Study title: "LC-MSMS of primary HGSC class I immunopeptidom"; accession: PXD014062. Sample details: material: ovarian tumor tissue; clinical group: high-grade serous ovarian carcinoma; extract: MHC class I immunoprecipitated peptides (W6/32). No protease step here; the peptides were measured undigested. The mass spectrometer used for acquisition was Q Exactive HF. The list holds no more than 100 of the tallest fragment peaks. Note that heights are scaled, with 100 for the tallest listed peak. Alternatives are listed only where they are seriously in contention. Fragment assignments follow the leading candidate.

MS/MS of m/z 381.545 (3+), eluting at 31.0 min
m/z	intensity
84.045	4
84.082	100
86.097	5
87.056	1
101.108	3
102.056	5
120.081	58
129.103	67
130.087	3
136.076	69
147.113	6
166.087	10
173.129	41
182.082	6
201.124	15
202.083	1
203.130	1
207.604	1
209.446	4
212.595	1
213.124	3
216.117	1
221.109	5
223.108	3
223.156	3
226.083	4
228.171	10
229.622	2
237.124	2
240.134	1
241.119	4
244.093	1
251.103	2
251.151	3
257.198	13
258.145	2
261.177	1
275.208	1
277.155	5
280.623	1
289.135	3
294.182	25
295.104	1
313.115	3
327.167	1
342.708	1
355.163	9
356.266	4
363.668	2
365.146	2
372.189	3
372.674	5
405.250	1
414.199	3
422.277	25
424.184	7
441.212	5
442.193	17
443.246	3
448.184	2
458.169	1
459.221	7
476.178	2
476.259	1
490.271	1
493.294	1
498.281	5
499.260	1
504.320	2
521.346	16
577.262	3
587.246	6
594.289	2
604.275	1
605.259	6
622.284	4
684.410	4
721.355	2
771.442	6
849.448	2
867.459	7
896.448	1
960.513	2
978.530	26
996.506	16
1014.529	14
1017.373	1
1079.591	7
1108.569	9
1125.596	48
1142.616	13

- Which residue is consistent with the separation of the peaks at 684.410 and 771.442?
  The residue mass of serine (S) is 87.032, which matches the gap of 87.032.

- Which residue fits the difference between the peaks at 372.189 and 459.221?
  That is a gap of 87.032, so it matches serine (S) (residue mass 87.032).

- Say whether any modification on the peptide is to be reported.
  No, none to report.

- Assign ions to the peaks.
  y1	166.087
y2	294.182
y3	422.277
y4	521.346
y4++	261.177
y5	684.410
y5++	342.708
y6	771.442
y7++	443.246
y8	1014.529
b2	258.145
b3	372.189
b4	459.221
b5	622.284
b6	721.355
b7	849.448
y2-NH3	277.155
y3-NH3	405.250
y3-NH3++	203.130
y4-NH3	504.320
b2-H2O	240.134
b2-NH3	241.119
b3-NH3	355.163
b4-H2O	441.212
b4-NH3	442.193
b4-H2O++	221.109
b5-H2O	604.275
b5-NH3	605.259
b8-NH3	960.513
a1	101.108
a5	594.289
precursor	1142.616
internal NS	202.083
internal SY-CO	223.108
internal EN-H2O	226.083
internal VK	228.171
internal EN	244.093
internal SY	251.103
internal KK	257.198
internal VKK	356.266
internal NSY	365.146
imm E-H2O	84.045
imm K-NH3	84.082
imm N	87.056
imm E	102.056
imm F	120.081
imm Y	136.076

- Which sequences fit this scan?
  KENSYVKKF (prob. 99%)

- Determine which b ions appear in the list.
  b2, b3, b4, b5, b6 and b7.

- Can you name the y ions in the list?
  y1, y2, y3, y4, y5, y6, y7 and y8.

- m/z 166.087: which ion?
  m/z 166.087 is y1: the last residue (F), charge 1+.

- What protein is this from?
  Tropomodulin-1 (TMOD1, P28289), residues 221 to 229.